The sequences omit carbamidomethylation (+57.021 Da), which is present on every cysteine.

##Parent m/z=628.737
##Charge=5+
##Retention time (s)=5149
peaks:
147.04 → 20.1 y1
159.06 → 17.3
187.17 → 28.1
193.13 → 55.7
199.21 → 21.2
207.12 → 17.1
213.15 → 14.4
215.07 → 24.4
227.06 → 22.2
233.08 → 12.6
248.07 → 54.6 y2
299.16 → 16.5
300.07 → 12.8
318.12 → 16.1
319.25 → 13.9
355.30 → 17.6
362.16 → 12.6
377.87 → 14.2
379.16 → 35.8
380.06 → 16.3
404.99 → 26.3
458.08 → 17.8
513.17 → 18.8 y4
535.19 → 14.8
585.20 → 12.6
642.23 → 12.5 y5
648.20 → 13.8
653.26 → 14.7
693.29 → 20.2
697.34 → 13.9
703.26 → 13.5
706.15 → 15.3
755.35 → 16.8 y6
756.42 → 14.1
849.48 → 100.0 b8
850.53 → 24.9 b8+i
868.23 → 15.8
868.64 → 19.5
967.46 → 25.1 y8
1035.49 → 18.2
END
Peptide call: SSFTILLSNTETHEEKEILVLLEHQTK, probability 90%
Mods: none | Monoisotopic mass: 3138.6449 Da | Intensity explained: 31%

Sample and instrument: Peptides were generated by digestion with trypsin. Fragmentation used: HCD. Fragments were measured at unit resolution, so match them within 0.5 m/z.